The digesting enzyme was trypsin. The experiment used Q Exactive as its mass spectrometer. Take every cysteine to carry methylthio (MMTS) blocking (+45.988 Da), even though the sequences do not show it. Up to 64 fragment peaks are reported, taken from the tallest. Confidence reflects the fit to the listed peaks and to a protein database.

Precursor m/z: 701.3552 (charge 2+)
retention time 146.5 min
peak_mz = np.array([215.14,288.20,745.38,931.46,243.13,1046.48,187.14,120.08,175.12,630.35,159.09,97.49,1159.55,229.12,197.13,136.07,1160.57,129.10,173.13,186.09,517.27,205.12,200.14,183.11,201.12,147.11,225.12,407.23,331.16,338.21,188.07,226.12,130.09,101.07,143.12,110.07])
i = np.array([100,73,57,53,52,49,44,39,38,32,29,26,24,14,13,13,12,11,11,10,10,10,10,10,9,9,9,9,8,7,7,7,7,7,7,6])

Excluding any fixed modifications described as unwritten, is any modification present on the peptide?
Negative.

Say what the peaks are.
175.12 = y1 +R, 288.20 = y2 +I, 517.27 = y4 +ND, 630.35 = y5 +L, 745.38 = y6 +D, 931.46 = y7 +W, 1046.48 = y8 +D, 243.13 = b2 +EL, 225.12 = b2-H2O, 338.21 = b3-H2O, 215.14 = a2, 201.12 = internal LD-CO, 229.12 = internal LD, 159.09 = imm. W

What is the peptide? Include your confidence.
ELLDWDLNDIR 99%

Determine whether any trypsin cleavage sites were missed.
The peptide contains none.